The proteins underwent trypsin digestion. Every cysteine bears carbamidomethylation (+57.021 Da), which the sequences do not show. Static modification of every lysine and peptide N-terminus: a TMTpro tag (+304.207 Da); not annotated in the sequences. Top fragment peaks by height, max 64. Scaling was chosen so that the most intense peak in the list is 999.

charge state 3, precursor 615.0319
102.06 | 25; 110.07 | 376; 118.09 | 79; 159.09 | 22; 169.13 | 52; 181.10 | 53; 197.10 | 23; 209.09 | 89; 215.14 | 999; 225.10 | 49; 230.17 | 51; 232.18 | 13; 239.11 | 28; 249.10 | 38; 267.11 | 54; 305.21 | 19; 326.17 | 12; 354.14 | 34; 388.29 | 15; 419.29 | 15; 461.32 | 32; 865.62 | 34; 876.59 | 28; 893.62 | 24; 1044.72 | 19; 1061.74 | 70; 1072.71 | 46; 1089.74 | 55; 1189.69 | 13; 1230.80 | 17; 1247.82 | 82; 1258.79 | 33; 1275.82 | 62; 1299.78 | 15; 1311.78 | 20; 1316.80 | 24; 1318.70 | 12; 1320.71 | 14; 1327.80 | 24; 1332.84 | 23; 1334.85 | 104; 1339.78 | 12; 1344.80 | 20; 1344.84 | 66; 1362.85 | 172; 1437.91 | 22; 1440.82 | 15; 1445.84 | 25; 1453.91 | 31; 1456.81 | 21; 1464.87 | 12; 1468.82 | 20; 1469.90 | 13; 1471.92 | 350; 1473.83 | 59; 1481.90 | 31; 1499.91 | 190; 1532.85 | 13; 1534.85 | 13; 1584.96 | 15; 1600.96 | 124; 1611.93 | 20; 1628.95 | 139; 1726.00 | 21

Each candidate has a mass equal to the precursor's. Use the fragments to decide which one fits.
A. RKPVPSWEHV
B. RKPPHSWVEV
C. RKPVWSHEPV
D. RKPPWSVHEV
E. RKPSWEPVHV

Answer: C

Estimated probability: 99%
Interpreted peaks: 118.09 = y(1), 215.14 = y(2), 461.32 = b(1), 893.62 = b(2), 1089.74 = b(4), 1275.82 = b(5), 1362.85 = b(6), 1499.91 = b(7), 1628.95 = b(8), 1726.00 = b(9), 326.17 = y(3)-H2O, 876.59 = b(2)-NH3, 1072.71 = b(4)-NH3, 1258.79 = b(5)-NH3, 1344.84 = b(6)-H2O, 1481.90 = b(7)-H2O, 1611.93 = b(8)-NH3, 865.62 = a(2), 1061.74 = a(4), 1247.82 = a(5), 1334.85 = a(6), 1471.92 = a(7), 1600.96 = a(8), 197.10 = internal SH-CO, 225.10 = internal SH, 239.11 = internal HE-CO, 249.10 = internal HE-H2O, 267.11 = internal HE, 354.14 = internal SHE, 102.06 = imm E, 110.07 = imm H, 159.09 = imm W, 305.21 = tag ion